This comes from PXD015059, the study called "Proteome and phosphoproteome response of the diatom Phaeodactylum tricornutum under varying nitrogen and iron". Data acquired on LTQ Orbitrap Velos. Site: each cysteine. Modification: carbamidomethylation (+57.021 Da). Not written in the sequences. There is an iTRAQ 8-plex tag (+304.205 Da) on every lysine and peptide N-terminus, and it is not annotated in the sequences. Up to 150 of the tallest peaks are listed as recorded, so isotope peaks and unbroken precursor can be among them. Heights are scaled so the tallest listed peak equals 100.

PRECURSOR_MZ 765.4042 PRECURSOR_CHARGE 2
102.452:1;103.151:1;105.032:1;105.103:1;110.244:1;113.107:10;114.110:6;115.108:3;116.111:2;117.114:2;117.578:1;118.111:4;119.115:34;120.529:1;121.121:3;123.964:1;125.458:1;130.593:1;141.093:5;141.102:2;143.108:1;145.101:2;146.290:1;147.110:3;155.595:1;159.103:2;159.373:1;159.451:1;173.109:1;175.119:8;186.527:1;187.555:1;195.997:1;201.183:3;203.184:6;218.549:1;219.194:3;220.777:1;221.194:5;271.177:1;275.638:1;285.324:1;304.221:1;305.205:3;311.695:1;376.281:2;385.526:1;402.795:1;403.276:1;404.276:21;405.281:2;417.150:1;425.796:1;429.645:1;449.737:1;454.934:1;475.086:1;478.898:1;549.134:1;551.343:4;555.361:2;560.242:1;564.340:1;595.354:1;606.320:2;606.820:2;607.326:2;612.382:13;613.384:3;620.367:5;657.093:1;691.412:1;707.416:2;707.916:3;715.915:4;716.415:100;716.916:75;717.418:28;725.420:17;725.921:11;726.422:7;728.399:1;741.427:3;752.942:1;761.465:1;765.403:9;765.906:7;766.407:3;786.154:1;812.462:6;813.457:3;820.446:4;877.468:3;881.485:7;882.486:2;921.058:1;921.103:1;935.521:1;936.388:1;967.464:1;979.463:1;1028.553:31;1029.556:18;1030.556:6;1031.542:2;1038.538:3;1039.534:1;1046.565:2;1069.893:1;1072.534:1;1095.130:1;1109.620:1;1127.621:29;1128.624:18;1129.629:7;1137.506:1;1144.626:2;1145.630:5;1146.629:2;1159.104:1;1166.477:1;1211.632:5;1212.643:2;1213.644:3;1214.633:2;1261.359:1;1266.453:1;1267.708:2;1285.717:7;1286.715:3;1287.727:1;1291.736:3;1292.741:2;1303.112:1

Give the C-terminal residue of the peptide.
R = arginine.

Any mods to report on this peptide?
Yes (phosphorylation on S3).

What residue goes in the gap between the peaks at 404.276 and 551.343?
Gap: 147.067 | Match: phenylalanine (F) | Residue mass: 147.068

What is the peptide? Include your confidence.
VFS[Phospho]AEGPGLIR
Probability correct: 0.99
Runners-up: nothing close

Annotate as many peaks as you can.
113.107 tag reporter | 114.110 tag reporter | 115.108 tag reporter | 116.111 tag reporter | 117.114 tag reporter | 118.111 tag reporter | 119.115 tag reporter | 121.121 tag reporter | 175.119 y1 | 271.177 y2-NH3 | 376.281 a1 | 404.276 b1 | 405.281 b1+i | 551.343 b2 | 555.361 y5 | 595.354 y6-NH3 | 612.382 y6 | 613.384 y6+i | 620.367 b3-H3PO4 | 691.412 b4-H3PO4 | 716.415 precursor-H3PO4²⁺ | 716.916 precursor-H3PO4²⁺+i | 717.418 precursor-H3PO4²⁺+2i | 741.427 y7 | 765.403 precursor²⁺ | 765.906 precursor²⁺+i | 766.407 precursor²⁺+2i | 812.462 y8 | 813.457 y8+i | 820.446 b5-H3PO4 | 877.468 b6-H3PO4 | 881.485 y9-H3PO4 | 882.486 y9-H3PO4+i | 979.463 y9 | 1028.553 y10-H3PO4 | 1029.556 y10-H3PO4+i | 1030.556 y10-H3PO4+2i | 1031.542 b8-H3PO4 | 1144.626 b9-H3PO4

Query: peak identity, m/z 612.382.
It is y6 at m/z 612.382: the last 6 residues (GPGLIR), charge 1+.

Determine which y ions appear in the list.
y1, y5, y6, y7, y8 and y9.

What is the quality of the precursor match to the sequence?
m/z calculated: 765.4052. Resulting error: -1.2 ppm.

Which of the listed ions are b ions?
b1 and b2.